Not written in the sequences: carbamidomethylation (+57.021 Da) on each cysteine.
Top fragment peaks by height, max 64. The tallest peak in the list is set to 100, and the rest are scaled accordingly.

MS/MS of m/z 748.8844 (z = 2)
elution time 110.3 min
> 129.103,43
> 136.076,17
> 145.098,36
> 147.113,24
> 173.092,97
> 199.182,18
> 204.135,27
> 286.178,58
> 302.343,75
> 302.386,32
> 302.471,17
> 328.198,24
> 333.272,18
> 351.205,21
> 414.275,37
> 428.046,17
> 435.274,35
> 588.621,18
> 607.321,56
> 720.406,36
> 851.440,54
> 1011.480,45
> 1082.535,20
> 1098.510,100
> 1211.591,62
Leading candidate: TALLSCMLGDLFR (confident)
Chemical formula: C65H109N17O19S2
Theoretical neutral mass: 1495.7527 Da
Precursor mass error: +1.0 ppm
Explained intensity: 59%
Cleavages seen: 8 of 12
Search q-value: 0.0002
Residues the ladder does not order: T1-A2, G9-D10, L11-R13
Fragment annotation: 1098.510 (y9), 173.092 (b2), 1211.591 (y10), 286.178 (b3), 607.321 (y5), 851.440 (y7), 1011.480 (y8), 720.406 (y6), 145.098 (a2), 435.274 (y3)

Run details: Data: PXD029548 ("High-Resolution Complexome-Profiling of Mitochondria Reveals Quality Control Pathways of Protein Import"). The biological material was derived from Saccharomyces cerevisiae. Protein digestion was performed with trypsin. Spectra were acquired on Orbitrap Exploris 480.